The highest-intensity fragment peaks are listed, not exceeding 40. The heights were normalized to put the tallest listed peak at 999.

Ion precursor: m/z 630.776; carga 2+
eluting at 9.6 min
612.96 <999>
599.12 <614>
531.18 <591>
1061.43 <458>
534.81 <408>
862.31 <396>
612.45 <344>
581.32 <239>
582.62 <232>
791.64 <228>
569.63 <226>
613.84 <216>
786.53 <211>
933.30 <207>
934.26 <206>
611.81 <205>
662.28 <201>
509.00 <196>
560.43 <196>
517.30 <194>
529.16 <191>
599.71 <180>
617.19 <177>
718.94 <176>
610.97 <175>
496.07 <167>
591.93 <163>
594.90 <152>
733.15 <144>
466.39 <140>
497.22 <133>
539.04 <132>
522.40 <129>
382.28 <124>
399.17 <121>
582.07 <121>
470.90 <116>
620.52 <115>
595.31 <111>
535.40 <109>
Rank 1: AQQAEADQEDR
Match confidence: 0.99
Elemental formula: C48H77N17O23
Monoisotopic mass: 1259.5378 Da
Intensity explained: 36%
Bonds covered: 6 of 10
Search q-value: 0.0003
From protein: Alanine--tRNA ligase, mitochondrial (Aars2, Q14CH7)
Protein positions: 476-486
Measured neutral mass: 1259.537 Da
Peaks accounted for:
612.96 <999> "unknown"
599.12 <614> "b6"
531.18 <591> "y9++"
1061.43 <458> "y9"
534.81 <408> "unknown"
862.31 <396> "y7"
612.45 <344> "unknown"
581.32 <239> "b6-H2O"
582.62 <232> "unknown"
791.64 <228> "unknown"
569.63 <226> "unknown"
613.84 <216> "unknown"
786.53 <211> "unknown"
933.30 <207> "y8"
934.26 <206> "unknown"
611.81 <205> "unknown"
662.28 <201> "y5"
509.00 <196> "unknown"
560.43 <196> "unknown"
517.30 <194> "unknown"
529.16 <191> "y4-H2O"
599.71 <180> "unknown"
617.19 <177> "unknown"
718.94 <176> "unknown"
610.97 <175> "unknown"
496.07 <167> "unknown"
591.93 <163> "unknown"
594.90 <152> "unknown"
733.15 <144> "y6"
466.39 <140> "unknown"
497.22 <133> "unknown"
539.04 <132> "unknown"
522.40 <129> "unknown"
382.28 <124> "b4-NH3"
399.17 <121> "b4"
582.07 <121> "unknown"
470.90 <116> "unknown"
620.52 <115> "unknown"
595.31 <111> "y10++"
535.40 <109> "unknown"

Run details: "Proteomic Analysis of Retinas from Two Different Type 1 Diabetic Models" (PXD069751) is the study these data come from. Organism: Mus musculus. Recorded for this sample: material: retina. For digestion, trypsin was used. The measurements used Orbitrap Eclipse as the mass spectrometer and CID for fragmentation. Fragments were measured at unit resolution, so match them within 0.5 m/z.